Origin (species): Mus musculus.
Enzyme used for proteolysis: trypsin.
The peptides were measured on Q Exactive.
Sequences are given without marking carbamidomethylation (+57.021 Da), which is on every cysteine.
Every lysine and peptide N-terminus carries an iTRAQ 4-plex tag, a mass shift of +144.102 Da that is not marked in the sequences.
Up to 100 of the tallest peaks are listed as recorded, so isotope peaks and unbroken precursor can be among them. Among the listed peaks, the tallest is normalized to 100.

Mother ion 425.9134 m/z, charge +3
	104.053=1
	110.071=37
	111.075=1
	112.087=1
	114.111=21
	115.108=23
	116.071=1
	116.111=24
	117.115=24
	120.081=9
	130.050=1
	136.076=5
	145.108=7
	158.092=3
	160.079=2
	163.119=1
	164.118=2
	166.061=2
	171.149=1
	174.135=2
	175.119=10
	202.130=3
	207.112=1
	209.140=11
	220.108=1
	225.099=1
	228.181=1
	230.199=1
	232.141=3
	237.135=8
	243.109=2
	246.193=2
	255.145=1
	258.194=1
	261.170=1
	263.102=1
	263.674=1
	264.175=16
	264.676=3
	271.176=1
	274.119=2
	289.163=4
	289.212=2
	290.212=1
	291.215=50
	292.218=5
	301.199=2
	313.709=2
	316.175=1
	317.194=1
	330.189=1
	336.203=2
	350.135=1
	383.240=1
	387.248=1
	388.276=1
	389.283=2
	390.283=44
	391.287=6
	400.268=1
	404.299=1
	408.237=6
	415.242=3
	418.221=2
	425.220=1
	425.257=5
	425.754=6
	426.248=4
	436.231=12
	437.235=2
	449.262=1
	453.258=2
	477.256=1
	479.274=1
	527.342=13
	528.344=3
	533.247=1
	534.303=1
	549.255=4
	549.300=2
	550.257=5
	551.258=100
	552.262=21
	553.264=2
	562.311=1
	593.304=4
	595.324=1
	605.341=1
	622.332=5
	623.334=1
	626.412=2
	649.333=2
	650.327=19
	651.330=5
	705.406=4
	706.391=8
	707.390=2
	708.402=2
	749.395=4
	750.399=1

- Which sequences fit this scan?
  GSFDVVHVK
Estimated confidence: very strong, 99%

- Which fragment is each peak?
  imm(H) (110.071) | imm(H) isotope (111.075) | tag reporter (114.111) | tag reporter (115.108) | tag reporter (116.111) | tag reporter (117.115) | imm(F) (120.081) | whole tag (145.108) | a1 (174.135) | b1 (202.130) | int. VH-CO (209.140) | int. VH (237.135) | a2 (261.170) | int. FD (263.102) | y3^2 (264.175) | y3^2 isotope (264.676) | b2 (289.163) | y1 (291.215) | y1 isotope (292.218) | y4^2 (313.709) | int. VVH (336.203) | int. SFD (350.135) | y2 (390.283) | y2 isotope (391.287) | a3 (408.237) | b3-H2O (418.221) | b3 (436.231) | b3 isotope (437.235) | y3 (527.342) | y3 isotope (528.344) | b4-H2O (533.247) | b4 (551.258) | b4 isotope (552.262) | b4 2nd isotope (553.264) | a5 (622.332) | a5 isotope (623.334) | y4 (626.412) | b5 (650.327) | b5 isotope (651.330) | b6 (749.395) | b6 isotope (750.399)